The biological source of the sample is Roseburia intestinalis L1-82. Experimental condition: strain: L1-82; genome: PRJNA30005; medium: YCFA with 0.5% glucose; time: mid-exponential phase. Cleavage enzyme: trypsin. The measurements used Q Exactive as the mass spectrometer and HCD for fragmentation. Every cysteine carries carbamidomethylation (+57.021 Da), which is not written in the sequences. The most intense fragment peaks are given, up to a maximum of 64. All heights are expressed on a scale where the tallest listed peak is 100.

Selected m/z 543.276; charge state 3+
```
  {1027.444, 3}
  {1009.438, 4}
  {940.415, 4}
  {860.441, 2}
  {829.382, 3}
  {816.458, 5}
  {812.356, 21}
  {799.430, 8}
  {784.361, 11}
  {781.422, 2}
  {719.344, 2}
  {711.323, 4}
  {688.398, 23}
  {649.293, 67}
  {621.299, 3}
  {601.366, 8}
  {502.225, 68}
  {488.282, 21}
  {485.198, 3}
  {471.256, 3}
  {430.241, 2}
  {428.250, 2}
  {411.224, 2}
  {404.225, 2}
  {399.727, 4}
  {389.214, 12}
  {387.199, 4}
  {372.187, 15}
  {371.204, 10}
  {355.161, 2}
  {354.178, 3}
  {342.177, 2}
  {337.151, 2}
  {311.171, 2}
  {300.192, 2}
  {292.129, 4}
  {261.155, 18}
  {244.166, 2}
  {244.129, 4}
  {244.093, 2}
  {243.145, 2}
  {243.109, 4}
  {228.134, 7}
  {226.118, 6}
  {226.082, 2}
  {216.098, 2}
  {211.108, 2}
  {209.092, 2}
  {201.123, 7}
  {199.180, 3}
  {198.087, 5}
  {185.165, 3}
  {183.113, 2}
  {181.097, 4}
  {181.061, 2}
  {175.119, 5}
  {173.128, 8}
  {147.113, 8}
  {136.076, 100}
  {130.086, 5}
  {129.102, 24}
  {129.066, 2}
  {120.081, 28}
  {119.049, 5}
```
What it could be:
* RTEDFYQSLVQNK (99%)
PTMs: none | Molecular formula: C71H110N20O24 | Monoisotopic mass: 1626.8002 Da | Share of listed intensity explained: 89% | Cleavages seen: 10 of 12 | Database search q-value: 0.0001 | From protein: Phosphoglycerate mutase family protein (pspA, C7G9S0) | Protein positions: 149-161 | Order not fixed by the main ion series: R1-E3
What each peak is:
```
  {1027.444, 3} "b8"
  {1009.438, 4} "b8-H2O"
  {940.415, 4} "b7"
  {860.441, 2} "unknown"
  {829.382, 3} "unknown"
  {816.458, 5} "y7"
  {812.356, 21} "b6"
  {799.430, 8} "y7-NH3"
  {784.361, 11} "a6"
  {781.422, 2} "unknown"
  {719.344, 2} "unknown"
  {711.323, 4} "unknown"
  {688.398, 23} "y6"
  {649.293, 67} "b5"
  {621.299, 3} "a5"
  {601.366, 8} "y5"
  {502.225, 68} "b4"
  {488.282, 21} "y4"
  {485.198, 3} "b4-NH3"
  {471.256, 3} "y4-NH3"
  {430.241, 2} "unknown"
  {428.250, 2} "internal QSLV"
  {411.224, 2} "unknown"
  {404.225, 2} "unknown"
  {399.727, 4} "y7-H2O++"
  {389.214, 12} "y3"
  {387.199, 4} "b3"
  {372.187, 15} "y3-NH3"
  {371.204, 10} "y3-H2O"
  {355.161, 2} "unknown"
  {354.178, 3} "unknown"
  {342.177, 2} "internal VQN"
  {337.151, 2} "unknown"
  {311.171, 2} "unknown"
  {300.192, 2} "internal SLV"
  {292.129, 4} "internal YQ"
  {261.155, 18} "y2"
  {244.166, 2} "unknown"
  {244.129, 4} "y2-NH3"
  {244.093, 2} "unknown"
  {243.145, 2} "y2-H2O"
  {243.109, 4} "internal QN"
  {228.134, 7} "internal VQ"
  {226.118, 6} "unknown"
  {226.082, 2} "unknown"
  {216.098, 2} "internal QS"
  {211.108, 2} "unknown"
  {209.092, 2} "unknown"
  {201.123, 7} "internal SL"
  {199.180, 3} "unknown"
  {198.087, 5} "internal QS-H2O"
  {185.165, 3} "unknown"
  {183.113, 2} "internal SL-H2O"
  {181.097, 4} "unknown"
  {181.061, 2} "unknown"
  {175.119, 5} "unknown"
  {173.128, 8} "internal SL-CO"
  {147.113, 8} "y1"
  {136.076, 100} "Imm-Y"
  {130.086, 5} "y1-NH3"
  {129.102, 24} "y1-H2O"
  {129.066, 2} "unknown"
  {120.081, 28} "Imm-F"
  {119.049, 5} "unknown"
```